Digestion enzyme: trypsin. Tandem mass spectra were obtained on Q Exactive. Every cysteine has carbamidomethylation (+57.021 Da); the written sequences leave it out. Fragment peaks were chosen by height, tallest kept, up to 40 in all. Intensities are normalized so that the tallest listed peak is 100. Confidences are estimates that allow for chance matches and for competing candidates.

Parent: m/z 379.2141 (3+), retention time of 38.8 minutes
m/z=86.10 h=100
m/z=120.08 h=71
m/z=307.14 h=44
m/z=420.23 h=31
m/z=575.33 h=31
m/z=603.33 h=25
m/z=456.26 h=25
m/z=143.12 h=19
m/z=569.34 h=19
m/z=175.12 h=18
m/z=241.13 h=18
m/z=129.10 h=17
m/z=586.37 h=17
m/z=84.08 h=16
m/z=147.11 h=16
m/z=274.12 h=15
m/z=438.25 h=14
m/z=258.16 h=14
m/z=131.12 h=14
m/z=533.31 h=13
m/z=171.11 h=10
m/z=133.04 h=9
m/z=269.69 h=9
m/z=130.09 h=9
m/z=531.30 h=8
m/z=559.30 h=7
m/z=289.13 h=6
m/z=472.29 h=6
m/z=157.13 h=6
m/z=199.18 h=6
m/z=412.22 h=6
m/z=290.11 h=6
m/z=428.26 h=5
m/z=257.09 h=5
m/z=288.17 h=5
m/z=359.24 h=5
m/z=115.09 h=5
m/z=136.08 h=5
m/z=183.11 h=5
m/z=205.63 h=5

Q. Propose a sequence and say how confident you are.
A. TRPTFILCK - 99%

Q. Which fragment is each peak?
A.
m/z 147.11: y1
m/z 307.14: y2
m/z 420.23: y3
m/z 533.31: y4
m/z 258.16: b2
m/z 456.26: b4
m/z 603.33: b5
m/z 129.10: y1-H2O
m/z 130.09: y1-NH3
m/z 289.13: y2-H2O
m/z 290.11: y2-NH3
m/z 241.13: b2-NH3
m/z 438.25: b4-H2O
m/z 428.26: a4
m/z 575.33: a5
m/z 274.12: int(LC)
m/z 84.08: imm. K-NH3
m/z 86.10: imm. L/I
m/z 120.08: imm. F
m/z 133.04: imm. C(cam)